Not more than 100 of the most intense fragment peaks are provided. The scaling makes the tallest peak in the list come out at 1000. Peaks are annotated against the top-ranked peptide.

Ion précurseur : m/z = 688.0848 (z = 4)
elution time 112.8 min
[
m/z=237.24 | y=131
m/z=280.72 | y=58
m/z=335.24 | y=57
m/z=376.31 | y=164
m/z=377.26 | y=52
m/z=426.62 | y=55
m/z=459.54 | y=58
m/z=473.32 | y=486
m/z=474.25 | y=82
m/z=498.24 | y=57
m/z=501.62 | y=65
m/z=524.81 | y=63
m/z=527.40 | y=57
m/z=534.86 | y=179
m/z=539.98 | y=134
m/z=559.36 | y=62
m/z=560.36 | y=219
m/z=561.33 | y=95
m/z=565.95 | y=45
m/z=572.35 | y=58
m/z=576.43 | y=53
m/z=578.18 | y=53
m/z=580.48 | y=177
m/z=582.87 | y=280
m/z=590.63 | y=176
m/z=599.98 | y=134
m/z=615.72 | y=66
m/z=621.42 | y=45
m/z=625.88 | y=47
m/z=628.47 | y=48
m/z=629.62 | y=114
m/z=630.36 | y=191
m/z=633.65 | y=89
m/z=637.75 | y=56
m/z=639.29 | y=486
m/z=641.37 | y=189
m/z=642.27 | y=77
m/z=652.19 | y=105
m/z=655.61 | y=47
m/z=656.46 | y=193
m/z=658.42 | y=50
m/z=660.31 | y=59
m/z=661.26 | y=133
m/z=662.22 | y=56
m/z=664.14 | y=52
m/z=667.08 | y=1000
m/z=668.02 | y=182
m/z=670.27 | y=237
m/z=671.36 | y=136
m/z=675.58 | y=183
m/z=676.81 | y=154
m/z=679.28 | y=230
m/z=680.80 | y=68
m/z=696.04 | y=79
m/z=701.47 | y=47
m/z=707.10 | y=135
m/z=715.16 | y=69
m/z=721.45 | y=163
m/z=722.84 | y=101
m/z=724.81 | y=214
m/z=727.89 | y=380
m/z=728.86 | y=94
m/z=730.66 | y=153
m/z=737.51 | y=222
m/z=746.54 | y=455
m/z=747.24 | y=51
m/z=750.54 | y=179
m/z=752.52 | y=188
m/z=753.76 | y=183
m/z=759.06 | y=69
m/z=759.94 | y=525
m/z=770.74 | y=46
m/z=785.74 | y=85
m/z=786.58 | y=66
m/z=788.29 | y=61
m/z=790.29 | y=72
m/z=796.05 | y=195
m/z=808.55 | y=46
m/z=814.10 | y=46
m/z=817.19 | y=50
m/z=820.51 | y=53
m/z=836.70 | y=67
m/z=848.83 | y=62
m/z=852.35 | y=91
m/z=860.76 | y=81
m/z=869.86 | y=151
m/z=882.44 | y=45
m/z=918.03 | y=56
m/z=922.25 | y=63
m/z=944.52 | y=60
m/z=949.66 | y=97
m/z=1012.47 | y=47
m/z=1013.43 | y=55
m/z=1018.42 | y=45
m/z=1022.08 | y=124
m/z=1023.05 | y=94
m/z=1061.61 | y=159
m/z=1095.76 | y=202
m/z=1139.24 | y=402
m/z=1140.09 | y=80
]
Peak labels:
ion	m/z
y1 +K(+229.16)	376.31
y2 +P	473.32
y2(2+)	237.24
y3 +S	560.36
y5 +TF	808.55
y9(2+)	639.29
y10(2+) +L	696.04
y11(2+) +T	746.54
y12(2+) +V	796.05
y13(2+) +F	869.86
y14(2+) +C(+57.02)	949.66
y14(3+)	633.65
b3 +(+229.16)-GEC(+57.02)	576.43
b5 +LY	852.35
b6 +C(+57.02)	1012.47
b16(2+)	1095.76
b17(2+) +S	1139.24
b10-H2O(2+)	727.89
b15(2+) or y15-H2O(2+)	1022.08
y1+i	377.26
y2+i	474.25
y3+i	561.33
Potential peptides:
  (+229.16)-GEC(+57.02)LYC(+57.02)FVTLC(+57.02)DGHTFSPK(+229.16), probability 99%
Mods: a TMT 6/10/11-plex tag on the N-terminus, carbamidomethylation on C3, carbamidomethylation on C6, carbamidomethylation on C11 and a TMT 6/10/11-plex tag on K19 | Calculated monoisotopic mass: 2748.3116 Da | Matched intensity: 31% | Species: Homo sapiens | Order taken from the database: G1-C3, L4-Y5, C11-H14, T15-F16

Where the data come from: The sample was prepared from Homo sapiens. Sample conditions: fraction: 18. Digestion protease: trypsin. Which instrument and fragmentation? Orbitrap Fusion Lumos and CID. MS2 resolution: low (0.5 m/z tolerance).